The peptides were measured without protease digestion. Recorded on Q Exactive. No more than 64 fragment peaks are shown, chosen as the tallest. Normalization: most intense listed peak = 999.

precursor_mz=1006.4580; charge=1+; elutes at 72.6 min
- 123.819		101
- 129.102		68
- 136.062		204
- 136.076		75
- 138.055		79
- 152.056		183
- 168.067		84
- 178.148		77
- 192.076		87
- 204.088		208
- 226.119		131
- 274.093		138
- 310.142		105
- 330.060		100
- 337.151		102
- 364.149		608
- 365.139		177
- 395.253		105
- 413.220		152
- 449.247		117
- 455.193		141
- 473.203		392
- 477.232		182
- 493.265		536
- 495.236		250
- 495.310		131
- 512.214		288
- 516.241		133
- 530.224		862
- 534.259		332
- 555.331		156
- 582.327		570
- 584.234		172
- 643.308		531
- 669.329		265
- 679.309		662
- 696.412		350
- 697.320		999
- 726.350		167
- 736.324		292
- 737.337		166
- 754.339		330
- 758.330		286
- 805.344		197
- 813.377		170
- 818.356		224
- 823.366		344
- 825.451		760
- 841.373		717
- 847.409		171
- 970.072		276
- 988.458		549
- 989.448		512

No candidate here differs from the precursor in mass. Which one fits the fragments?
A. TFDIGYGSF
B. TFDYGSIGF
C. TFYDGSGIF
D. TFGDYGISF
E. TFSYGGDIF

The answer is A.

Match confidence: 99%
Marked peaks: immonium Y (136.08), y3 (310.14), b3 (364.15), y4-H2O (455.19), y4 (473.20), b4 (477.23), y5-H2O (512.21), b5-H2O (516.24), y5 (530.22), b5 (534.26), y6 (643.31), a6 (669.33), b6-H2O (679.31), b6 (697.32), a7 (726.35), b7-H2O (736.32), b7 (754.34), y7 (758.33), a8 (813.38), b8-H2O (823.37), b8 (841.37)